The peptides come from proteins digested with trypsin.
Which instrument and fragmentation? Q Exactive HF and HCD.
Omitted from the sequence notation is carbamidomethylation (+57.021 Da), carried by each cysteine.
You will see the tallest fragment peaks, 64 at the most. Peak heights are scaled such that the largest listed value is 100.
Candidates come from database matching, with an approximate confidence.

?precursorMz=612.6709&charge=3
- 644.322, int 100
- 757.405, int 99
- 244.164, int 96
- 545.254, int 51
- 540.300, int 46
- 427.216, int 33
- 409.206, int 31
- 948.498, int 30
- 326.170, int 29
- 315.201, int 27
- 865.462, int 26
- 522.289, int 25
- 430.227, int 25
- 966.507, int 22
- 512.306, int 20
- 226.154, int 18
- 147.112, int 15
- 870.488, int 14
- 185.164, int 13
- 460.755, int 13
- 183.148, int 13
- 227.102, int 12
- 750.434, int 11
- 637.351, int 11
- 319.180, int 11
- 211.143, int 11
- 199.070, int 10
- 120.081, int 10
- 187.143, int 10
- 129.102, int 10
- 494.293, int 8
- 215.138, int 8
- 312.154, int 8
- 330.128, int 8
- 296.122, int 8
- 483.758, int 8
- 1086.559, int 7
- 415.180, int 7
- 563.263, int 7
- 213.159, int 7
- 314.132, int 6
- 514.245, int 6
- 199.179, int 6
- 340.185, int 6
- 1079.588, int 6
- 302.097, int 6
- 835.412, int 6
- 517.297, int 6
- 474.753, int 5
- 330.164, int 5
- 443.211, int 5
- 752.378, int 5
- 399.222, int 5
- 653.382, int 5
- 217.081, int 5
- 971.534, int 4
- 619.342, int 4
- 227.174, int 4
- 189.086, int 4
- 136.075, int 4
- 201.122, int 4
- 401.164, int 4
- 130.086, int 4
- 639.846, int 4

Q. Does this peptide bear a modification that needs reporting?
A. No modifications to list.

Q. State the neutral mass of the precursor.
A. 1834.991 Da, obtained as 3 × (m/z − 1.00728).

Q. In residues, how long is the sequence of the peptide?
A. Number of residues: 17.

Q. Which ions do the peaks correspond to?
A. 147.112 (y1 +K), 244.164 (y2 +P), 315.201 (y3 +A), 430.227 (y4 +D), 545.254 (y5 +D), 644.322 (y6 +V), 757.405 (y7 +L), 870.488 (y8 +L), 971.534 (y9 +T), 1086.559 (y10 +D), 211.143 (b2 +LP), 340.185 (b3 +E), 427.216 (b4 +S), 540.300 (b5 +L), 637.351 (b6 +P), 750.434 (b7 +L), 865.462 (b8 +D), 966.507 (b9 +T), 1079.588 (b10 +L), 129.102 (y1-H2O), 130.086 (y1-NH3), 226.154 (y2-H2O), 639.846 (y12-H2O^2), 409.206 (b4-H2O), 522.289 (b5-H2O), 619.342 (b6-H2O), 948.498 (b9-H2O), 183.148 (a2), 399.222 (a4), 512.306 (a5), 185.164 (internal-LV-CO), 187.143 (internal-TL-CO), 189.086 (internal-ES-CO), 199.070 (internal-ES-H2O), 199.179 (internal-LL-CO), 201.122 (internal-SL), 213.159 (internal-LV), 215.138 (internal-TL), 217.081 (internal-ES), 227.102 (internal-PE), 227.174 (internal-LL), 296.122 (internal-PES-H2O), 302.097 (internal-DDA), 312.154 (internal-ESL-H2O), 314.132 (internal-PES), 326.170 (internal-PLD), 330.128 (internal-VDD), 330.164 (internal-ESL), 401.164 (internal-VDDA), 443.211 (internal-LVDD), 653.382 (internal-PLDTLL)

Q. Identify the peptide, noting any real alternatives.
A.
1) LPESLPLDTLLVDDAPK, probability 95%
2) PLESLPLDTLLVDDAPK, probability 5%

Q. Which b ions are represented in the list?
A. b2, b3, b4, b5, b6, b7, b8, b9 and b10.

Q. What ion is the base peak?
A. The peak at m/z 644.322 is assigned to y6, which represents the last 6 residues (VDDAPK), charge 1+.

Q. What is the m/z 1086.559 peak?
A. The identity of the m/z 1086.559 peak is y10: the last 10 residues (DTLLVDDAPK), charge 1+.